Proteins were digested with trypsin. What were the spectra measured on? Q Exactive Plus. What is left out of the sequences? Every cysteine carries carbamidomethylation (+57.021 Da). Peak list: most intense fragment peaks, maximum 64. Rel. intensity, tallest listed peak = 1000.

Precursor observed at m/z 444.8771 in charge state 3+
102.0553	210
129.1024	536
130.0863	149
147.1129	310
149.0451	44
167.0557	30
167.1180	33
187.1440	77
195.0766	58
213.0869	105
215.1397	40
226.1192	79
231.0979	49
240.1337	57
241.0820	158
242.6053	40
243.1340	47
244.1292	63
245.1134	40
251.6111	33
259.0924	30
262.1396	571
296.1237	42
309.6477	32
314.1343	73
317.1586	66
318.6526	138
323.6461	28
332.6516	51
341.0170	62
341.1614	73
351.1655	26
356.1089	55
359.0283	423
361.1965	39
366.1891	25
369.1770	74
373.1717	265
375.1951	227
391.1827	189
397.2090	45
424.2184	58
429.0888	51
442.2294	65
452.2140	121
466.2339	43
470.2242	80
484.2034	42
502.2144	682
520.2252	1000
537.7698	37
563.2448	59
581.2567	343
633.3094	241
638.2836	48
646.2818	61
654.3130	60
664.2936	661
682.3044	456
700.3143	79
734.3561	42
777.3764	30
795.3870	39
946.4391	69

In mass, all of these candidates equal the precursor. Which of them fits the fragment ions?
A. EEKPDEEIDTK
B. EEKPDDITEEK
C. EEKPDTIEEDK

C, sequence EEKPDTIEEDK.

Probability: 99%
Fragment matches: y1 (147.11); y2 (262.14); y3 (391.18); y4 (520.23); y5 (633.31); y5²⁺ (317.16); y6 (734.36); y8 (946.44); y9²⁺ (537.77); b2 (259.09); b6 (700.31); y1-H2O (129.10); y1-NH3 (130.09); y2-H2O (244.13); y2-NH3 (245.11); y3-H2O (373.17); y4-H2O (502.21); y4-H2O²⁺ (251.61); b2-H2O (241.08); b3-H2O (369.18); b4-H2O (466.23); b5-H2O (581.26); b6-H2O (682.30); b7-H2O (795.39); a1 (102.06); a2 (231.10); int. TI-CO (187.14); int. PD (213.09); int. TI (215.14); int. IE (243.13); int. PDT-H2O (296.12); int. PDT (314.13); int. KPDT (442.23); int. EKPD (470.22)